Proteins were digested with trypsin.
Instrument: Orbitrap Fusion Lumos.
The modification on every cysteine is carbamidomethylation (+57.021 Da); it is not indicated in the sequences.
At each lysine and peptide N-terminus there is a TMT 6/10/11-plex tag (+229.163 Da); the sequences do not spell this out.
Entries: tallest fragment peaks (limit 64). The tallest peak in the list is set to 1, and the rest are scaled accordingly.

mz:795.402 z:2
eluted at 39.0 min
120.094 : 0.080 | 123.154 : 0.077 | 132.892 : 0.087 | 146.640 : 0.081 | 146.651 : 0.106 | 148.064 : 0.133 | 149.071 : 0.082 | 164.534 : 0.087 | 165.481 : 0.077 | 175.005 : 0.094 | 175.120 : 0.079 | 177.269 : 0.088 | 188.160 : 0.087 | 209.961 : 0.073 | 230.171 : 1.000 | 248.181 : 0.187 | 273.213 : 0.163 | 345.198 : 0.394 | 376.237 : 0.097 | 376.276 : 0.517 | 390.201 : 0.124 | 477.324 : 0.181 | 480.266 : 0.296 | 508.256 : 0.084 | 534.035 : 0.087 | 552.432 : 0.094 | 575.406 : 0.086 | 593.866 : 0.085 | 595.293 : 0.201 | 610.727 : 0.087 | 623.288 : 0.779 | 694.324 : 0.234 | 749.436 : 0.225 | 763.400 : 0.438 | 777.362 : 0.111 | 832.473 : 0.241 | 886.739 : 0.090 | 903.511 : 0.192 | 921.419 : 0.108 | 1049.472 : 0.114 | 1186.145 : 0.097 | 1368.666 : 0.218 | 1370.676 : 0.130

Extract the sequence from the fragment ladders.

Charge 2+ and m/z 795.402 put the neutral mass of the precursor at 1588.789 Da.

Take water plus a proton (19.018) as the start and read the y series from the C-terminus:
y1 376.276: +357.258 = K(+229.16)
y2 477.324: +101.048 = T
y(n) 749.436: +272.112 = residues left unassigned
Step from the final y ion to the whole peptide (MH+): 840.36 = residues left unassigned

With a proton (1.007) as the starting point, the b ladder from the N-terminus reads:
b1 345.198: +344.191 = D with the terminal +229.16
b2 508.256: +163.058 = Y
b3 623.288: +115.032 = D
b4 694.324: +71.036 = A

The complement of y 749.436 lies 147.04 from b 694.324: M(+15.99)

What the steps support is DYDAM[Oxidation][272.112 Da]TK; they leave the rest open.

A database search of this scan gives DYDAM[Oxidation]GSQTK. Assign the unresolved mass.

The gap of 272.112 is GSQ, calculated 272.112.
The peptide's calculated mass is 1588.781 Da.

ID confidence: 0.99
Marked peaks: 376.276 (y1); 477.324 (y2); 749.436 (y5); 345.198 (b1); 508.256 (b2); 623.288 (b3); 694.324 (b4); 832.473 (y6-CH4SO); 903.511 (y7-CH4SO); 777.362 (b5-CH4SO); 921.419 (b7-CH4SO); 1049.472 (b8-CH4SO); 480.266 (a2); 595.293 (a3); 763.400 (precursor-CH4SO++); 230.171 (cleaved tag)